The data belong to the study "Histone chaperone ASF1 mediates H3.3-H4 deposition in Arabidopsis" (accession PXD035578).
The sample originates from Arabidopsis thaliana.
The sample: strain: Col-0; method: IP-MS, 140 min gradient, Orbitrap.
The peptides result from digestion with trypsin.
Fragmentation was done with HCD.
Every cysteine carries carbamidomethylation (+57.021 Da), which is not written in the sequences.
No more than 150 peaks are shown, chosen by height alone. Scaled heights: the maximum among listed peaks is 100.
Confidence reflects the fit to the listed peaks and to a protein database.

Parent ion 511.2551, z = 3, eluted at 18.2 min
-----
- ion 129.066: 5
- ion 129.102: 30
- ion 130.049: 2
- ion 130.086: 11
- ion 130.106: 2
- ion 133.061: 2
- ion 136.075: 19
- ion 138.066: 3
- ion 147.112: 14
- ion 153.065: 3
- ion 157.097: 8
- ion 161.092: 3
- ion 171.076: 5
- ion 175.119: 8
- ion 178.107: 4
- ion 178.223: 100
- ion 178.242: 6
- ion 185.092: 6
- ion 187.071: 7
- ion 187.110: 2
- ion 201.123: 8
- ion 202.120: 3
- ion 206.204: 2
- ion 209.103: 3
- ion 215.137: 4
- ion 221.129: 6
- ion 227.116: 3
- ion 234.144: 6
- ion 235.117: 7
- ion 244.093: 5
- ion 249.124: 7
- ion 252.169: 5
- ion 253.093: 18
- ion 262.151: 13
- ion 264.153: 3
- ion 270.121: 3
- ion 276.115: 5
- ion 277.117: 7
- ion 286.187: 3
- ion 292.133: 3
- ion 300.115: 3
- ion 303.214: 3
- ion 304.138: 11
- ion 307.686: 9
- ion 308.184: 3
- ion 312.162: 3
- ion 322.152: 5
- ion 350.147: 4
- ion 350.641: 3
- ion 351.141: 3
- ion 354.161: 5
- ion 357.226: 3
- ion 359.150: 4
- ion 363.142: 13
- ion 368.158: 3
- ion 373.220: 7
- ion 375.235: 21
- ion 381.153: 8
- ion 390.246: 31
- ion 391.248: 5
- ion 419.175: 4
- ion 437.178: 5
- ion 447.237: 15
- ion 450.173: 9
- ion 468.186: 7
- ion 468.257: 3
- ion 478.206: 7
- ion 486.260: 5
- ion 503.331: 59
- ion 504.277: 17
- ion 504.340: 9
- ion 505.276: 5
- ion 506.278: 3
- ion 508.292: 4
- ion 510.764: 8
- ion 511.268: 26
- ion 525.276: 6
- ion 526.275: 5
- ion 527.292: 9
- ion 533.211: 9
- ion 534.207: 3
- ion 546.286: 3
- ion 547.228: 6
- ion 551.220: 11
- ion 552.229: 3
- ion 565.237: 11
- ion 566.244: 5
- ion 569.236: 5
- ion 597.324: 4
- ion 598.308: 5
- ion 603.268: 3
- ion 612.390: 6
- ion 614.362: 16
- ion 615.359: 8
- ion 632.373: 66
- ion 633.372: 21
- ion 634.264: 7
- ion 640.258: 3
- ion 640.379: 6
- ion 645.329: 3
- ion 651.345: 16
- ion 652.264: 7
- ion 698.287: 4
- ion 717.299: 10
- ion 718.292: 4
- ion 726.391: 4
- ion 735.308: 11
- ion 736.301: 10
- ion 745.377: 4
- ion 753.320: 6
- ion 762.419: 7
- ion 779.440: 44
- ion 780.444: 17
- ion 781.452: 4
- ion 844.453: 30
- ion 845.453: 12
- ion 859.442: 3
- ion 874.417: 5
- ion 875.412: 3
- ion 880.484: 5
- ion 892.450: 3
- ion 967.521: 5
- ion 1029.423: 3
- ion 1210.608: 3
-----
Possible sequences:
1. SPHDQSTFEISRK [99%]
Modifications: none
Monoisotopic mass: 1530.7427 Da
Share of listed intensity explained: 49%
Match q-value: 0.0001
Precursor neutral mass: 1530.743 Da
Residues the ladder does not order: S1-P2
Labelled peaks: y1 (147.112), y2 (303.214), y3 (390.246), y4 (503.331), y4++ (252.169), y5 (632.373), y6 (779.440), y7 (880.484), y8 (967.521), y10 (1210.608), b2 (185.092), b3 (322.152), b4 (437.178), b5 (565.237), b6 (652.264), b7 (753.320), b9 (1029.423), y1-H2O (129.102), y1-NH3 (130.086), y2-NH3 (286.187), y3-NH3 (373.220), y3-NH3++ (187.110), y5-H2O (614.362), y5-H2O++ (307.686), y6-NH3 (762.419), b3-H2O (304.138), b5-H2O (547.228), b6-H2O (634.264), b7-H2O (735.308), b7-H2O++ (368.158), a2 (157.097), int(IS) (201.123), int(TF-CO) (221.129), int(PH) (235.117), int(DQ) (244.093), int(TF) (249.124), int(HD) (253.093), int(FE) (277.117), int(PHD) (350.147), int(ISR) (357.226), int(HDQ) (381.153), int(HDQS) (468.186), int(PHDQ) (478.206), y1-H2O isotope (130.106), y5-H2O++ isotope (308.184), y3 isotope (391.248), b5 isotope (566.244), y5 isotope (633.372), y6 isotope (780.444), y6 2nd isotope (781.452)